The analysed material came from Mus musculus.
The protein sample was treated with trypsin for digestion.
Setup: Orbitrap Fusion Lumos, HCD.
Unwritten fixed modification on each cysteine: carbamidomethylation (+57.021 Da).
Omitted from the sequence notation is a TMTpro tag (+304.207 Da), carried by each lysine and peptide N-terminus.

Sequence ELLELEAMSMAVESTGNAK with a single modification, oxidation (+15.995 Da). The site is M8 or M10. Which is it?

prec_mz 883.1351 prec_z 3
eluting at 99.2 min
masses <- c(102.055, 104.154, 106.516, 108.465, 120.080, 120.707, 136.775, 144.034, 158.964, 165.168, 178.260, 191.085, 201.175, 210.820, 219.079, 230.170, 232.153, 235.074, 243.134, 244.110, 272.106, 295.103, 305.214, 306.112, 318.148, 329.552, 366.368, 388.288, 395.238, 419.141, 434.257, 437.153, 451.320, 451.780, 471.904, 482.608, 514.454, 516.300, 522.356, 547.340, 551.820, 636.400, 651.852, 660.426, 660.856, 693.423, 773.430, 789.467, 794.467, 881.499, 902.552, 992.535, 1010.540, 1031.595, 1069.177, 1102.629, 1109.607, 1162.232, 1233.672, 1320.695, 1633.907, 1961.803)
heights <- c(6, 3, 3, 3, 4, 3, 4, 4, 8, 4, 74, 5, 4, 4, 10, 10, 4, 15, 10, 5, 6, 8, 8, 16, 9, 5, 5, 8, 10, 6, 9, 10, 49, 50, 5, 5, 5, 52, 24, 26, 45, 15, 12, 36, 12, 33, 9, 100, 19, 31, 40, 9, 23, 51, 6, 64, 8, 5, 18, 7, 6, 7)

The position is M10, as in ELLELEAMSM[+15.9949]AVESTGNAK. Looking at b8 at 1233.672 and b9 at 1320.695, the match is with M10, not with M8.

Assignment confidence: 99%
Fragment matches: b4 789.467; b7 1102.629; b6 1031.595; y1 451.320; b5 902.552; b3 660.426; y4 693.423; y6 881.499; b2 547.340; y2 522.356; y7 1010.540; y5 794.467; b8 1233.672; internal SM[+15.9949]A 306.112; internal SM[+15.9949] 235.074; y3 636.400; internal MS 219.079; internal AMSM[+15.9949] 437.153; internal LE 243.134; y7-H2O 992.535; internal M[+15.9949]AV 318.148; b1 434.257; intact tag 305.214; y8 1109.607; b9 1320.695; imm E 102.055; internal MS-CO 191.085